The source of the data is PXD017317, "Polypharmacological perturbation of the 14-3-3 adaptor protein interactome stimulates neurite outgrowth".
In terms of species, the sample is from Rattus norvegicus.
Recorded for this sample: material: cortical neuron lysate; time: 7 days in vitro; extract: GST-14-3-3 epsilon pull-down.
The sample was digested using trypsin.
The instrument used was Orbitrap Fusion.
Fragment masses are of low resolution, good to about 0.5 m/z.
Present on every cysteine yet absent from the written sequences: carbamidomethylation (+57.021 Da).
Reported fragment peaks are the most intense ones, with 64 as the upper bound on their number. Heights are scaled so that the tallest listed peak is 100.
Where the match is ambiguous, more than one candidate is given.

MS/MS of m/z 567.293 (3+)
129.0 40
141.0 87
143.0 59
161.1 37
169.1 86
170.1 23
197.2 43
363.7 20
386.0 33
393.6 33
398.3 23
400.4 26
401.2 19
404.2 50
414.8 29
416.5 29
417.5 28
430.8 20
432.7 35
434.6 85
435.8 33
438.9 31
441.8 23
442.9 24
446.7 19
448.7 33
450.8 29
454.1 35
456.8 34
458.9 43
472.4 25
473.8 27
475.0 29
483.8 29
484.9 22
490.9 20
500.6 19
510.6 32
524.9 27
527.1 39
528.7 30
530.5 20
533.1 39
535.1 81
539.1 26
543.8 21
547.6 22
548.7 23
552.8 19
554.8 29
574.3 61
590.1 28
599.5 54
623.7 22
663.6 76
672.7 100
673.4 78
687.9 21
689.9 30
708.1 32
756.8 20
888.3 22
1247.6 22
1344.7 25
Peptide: STPAPVNQTDREKEK
ID confidence: near certain
Modifications: none
Molecular formula: C70H118N22O27
Calculated mass: 1698.8537 Da
Measured neutral mass: 1698.857 Da
Order not fixed by the main ion series: S1-T2, N7-Q8, T9-R11, K13-K15
Fragment assignments: 129.0 -> y_1-H2O, 161.1 -> a_2, 398.3 -> b_8^2, 404.2 -> y_3, 448.7 -> b_9^2 or y_11^3, 454.1 -> b_5, 472.4 -> y_12^3, 533.1 -> y_4, 574.3 -> y_9^2, 623.7 -> y_10^2, 672.7 -> y_11^2, 708.1 -> y_12^2, 756.8 -> y_13^2, 888.3 -> y_7-NH3